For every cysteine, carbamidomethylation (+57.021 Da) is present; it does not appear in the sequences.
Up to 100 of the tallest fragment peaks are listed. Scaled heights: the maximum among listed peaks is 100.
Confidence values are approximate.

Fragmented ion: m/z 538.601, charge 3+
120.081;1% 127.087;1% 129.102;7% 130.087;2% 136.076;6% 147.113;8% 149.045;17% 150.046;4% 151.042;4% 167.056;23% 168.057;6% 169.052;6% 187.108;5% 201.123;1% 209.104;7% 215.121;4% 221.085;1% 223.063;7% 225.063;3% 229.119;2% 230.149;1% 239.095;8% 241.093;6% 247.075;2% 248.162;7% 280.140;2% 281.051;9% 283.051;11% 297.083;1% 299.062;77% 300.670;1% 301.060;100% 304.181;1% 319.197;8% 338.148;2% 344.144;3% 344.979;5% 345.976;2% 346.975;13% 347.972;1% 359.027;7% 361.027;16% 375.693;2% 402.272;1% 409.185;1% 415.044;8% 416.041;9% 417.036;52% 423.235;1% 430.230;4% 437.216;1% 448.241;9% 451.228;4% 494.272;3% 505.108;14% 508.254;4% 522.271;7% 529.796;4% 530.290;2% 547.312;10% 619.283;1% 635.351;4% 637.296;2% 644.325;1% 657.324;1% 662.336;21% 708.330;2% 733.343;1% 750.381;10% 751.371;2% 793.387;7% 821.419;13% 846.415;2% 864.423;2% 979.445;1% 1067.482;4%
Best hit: LEAHALDAMDVEATK [almost certain, 99%]
Modified residues: none; Calculated monoisotopic mass: 1612.7767 Da; Share of listed intensity explained: 24%; Backbone bonds with an ion: 11 of 14; Protein: Saccharopine dehydrogenase family protein (BruAb1_0361, Q57F24); Organism: Brucella abortus; Observed mass: 1612.781 Da; Order not fixed by the main ion series: L1-H4
Peak assignments: y(1)-H2O at 129.102 | y(1)-NH3 at 130.087 | y(1) at 147.113 | y(2)-H2O at 230.149 | y(2) at 248.162 | int(AHA) at 280.140 | y(3) at 319.197 | int(EAH) at 338.148 | int(DVE) at 344.144 | b(7)++ at 375.693 | int(EAHA) at 409.185 | a(4) at 423.235 | y(4)-H2O at 430.230 | int(HALD) at 437.216 | y(4) at 448.241 | b(4) at 451.228 | a(5) at 494.272 | b(5) at 522.271 | y(5)-NH3 at 530.290 | y(5) at 547.312 | b(6) at 635.351 | y(6)-H2O at 644.325 | y(6) at 662.336 | b(7) at 750.381 | y(7) at 793.387 | b(8) at 821.419 | y(8)-H2O at 846.415 | y(8) at 864.423 | y(9) at 979.445 | b(10) at 1067.482

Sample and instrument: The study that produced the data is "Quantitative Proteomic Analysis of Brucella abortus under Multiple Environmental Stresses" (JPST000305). Taxon: Brucella abortus. Recorded for this sample: strain: 104-M; material: cells. Protein cleavage by trypsin. The spectra were recorded on Q Exactive.